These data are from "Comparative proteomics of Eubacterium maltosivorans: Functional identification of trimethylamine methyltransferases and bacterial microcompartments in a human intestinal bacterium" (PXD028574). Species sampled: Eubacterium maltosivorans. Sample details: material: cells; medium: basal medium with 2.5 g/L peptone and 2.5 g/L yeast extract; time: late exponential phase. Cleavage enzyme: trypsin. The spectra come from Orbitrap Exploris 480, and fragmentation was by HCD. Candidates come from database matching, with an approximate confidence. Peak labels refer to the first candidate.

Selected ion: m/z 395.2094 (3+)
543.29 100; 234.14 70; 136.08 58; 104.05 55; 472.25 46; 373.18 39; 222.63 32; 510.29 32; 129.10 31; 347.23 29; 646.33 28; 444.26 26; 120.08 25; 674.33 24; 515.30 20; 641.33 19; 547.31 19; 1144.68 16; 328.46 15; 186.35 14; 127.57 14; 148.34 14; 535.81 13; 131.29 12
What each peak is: 234.14: y(2)+ +SK | 347.23: y(3)+ +I | 510.29: y(4)+ +Y | 641.33: y(5)+ +M | 373.18: b(3)+ +TRD | 472.25: b(4)+ +V | 543.29: b(5)+ +A | 674.33: b(6)+ +M | 129.10: y(1)-H2O+ | 444.26: a(4)+ | 515.30: a(5)+ | 646.33: a(6)+ | 104.05: immonium M | 136.08: immonium Y
Sequences that fit:
#1 TRDVAMYISK (99%)
Mods: none | Calculated mass: 1182.6067 Da | Precursor error: -0.3 ppm | Matched intensity: 77% | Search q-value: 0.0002 | Neutral mass: 1182.606 Da | Residues whose order the peaks leave open: T1-D3, S9-K10